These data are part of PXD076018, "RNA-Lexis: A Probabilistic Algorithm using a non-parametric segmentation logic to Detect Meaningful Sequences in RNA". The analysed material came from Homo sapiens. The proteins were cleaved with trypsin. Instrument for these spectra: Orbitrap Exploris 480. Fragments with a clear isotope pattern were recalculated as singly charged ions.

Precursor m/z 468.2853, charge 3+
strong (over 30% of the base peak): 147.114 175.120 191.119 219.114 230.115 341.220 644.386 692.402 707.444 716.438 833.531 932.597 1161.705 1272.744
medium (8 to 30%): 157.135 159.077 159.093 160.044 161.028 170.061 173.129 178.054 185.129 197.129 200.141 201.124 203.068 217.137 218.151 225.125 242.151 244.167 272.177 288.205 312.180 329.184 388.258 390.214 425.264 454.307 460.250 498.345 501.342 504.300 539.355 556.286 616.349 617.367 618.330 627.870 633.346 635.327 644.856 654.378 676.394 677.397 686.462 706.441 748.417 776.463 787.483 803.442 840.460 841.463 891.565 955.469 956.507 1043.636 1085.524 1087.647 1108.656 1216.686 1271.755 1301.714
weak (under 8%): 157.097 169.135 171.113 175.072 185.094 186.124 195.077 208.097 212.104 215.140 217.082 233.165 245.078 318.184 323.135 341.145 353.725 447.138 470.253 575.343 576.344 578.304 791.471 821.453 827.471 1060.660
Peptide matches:
* LQTQVFK[Carbamidomethyl]LGLAK [probable, 90%]
Calculated monoisotopic mass: 1401.8344 Da; Precursor mass error: -0.2 ppm; Matched intensity: 29%; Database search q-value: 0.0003; From protein: Small ribosomal subunit protein uS4 (RPS9, P46781); Organism: Homo sapiens; Observed mass: 1401.834 Da
Peaks accounted for: {"147.114": "y1 +K", "218.151": "y2 +A", "388.258": "y4 +GL", "501.342": "y5 +L", "686.462": "y6 +K[Carbamidomethyl]", "833.531": "y7 +F", "932.597": "y8 +V", "1060.660": "y9 +Q", "1161.705": "y10 +T", "242.151": "b2 +LQ", "200.141": "y2-H2O", "201.124": "y2-NH3", "1043.636": "y9-NH3", "1271.755": "y11-H2O", "1272.744": "y11-NH3", "225.125": "b2-NH3", "329.184": "internal TQV"}